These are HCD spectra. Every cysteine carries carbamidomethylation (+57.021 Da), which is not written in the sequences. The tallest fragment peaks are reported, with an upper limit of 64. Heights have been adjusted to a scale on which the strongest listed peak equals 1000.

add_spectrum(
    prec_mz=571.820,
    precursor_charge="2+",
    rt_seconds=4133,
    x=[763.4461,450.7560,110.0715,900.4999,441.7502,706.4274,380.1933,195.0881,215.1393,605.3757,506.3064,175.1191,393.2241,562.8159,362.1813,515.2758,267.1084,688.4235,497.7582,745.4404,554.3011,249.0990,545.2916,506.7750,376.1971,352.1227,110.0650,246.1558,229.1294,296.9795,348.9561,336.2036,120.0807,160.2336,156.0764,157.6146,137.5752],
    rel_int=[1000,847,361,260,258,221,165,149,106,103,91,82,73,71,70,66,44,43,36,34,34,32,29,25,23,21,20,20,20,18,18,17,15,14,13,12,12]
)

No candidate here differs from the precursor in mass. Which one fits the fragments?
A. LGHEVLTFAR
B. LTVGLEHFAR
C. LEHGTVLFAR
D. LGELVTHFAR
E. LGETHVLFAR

LEHGTVLFAR, candidate C.

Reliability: high, 99%
Annotation: y1 at 175.1191, y2 at 246.1558, y3 at 393.2241, y4 at 506.3064, y5 at 605.3757, y6 at 706.4274, y7 at 763.4461, y8 at 900.4999, y8 2+ at 450.7560, y9 2+ at 515.2758, b3 at 380.1933, y2-NH3 at 229.1294, y3-NH3 at 376.1971, y7-H2O at 745.4404, y8-H2O 2+ at 441.7502, b3-H2O at 362.1813, a2 at 215.1393, parent-H2O 2+ at 562.8159, int. HG at 195.0881, int. EH-H2O at 249.0990, int. EH at 267.1084, imm. H at 110.0715, imm. F at 120.0807